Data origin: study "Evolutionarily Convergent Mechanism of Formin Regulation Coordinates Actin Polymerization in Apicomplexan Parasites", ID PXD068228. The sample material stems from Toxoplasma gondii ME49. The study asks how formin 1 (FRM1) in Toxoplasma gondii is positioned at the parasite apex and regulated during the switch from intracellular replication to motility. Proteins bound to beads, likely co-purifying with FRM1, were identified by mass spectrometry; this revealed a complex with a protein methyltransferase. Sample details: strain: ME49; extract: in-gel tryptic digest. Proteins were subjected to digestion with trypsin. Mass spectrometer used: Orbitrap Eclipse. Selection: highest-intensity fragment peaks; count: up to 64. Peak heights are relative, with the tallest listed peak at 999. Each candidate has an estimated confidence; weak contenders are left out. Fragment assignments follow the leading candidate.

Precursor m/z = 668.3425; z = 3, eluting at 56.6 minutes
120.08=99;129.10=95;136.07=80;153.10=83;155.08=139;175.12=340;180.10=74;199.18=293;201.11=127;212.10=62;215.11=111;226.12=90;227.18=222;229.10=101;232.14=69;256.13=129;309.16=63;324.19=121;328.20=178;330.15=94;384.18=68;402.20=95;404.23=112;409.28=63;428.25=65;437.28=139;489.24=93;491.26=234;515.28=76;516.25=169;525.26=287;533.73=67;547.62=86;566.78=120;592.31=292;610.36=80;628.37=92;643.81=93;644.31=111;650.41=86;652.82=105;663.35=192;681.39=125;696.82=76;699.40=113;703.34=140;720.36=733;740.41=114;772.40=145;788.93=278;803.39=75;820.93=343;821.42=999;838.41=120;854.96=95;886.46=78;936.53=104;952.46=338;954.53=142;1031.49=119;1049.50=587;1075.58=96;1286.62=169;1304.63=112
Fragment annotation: 155.08 int. PG | 175.12 y1 | 199.18 a2 | 201.11 int. PM-CO | 226.12 int. APG | 227.18 b2 | 229.10 int. PM | 256.13 int. PGT | 330.15 int. TPM | 402.20 y9-H2O^2 | 404.23 y4 | 491.26 y5 | 516.25 y11-H2O^2 | 525.26 y11^2 | 566.78 y12-H2O^2 | 592.31 y6 | 610.36 b7-H2O | 628.37 b7 | 643.81 y14-H2O^2 | 644.31 y14-NH3^2 | 652.82 y14^2 | 663.35 y7 | 681.39 b8-H2O | 699.40 b8 | 703.34 y8-NH3 | 720.36 y8 | 803.39 y9-H2O | 821.42 y9 | 936.53 b11-H2O | 952.46 y10 | 954.53 b11 | 1031.49 y11-H2O | 1049.50 y11 | 1286.62 y14-H2O | 1304.63 y14
Rank 1: LLASGSVAPGTPMTGATSSAAR
Probability: 90%
Molecular formula: C83H143N25O30S; Monoisotopic mass: 2002.0153 Da; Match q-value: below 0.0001; Protein's organism: Toxoplasma gondii; Measured neutral mass: 2002.006 Da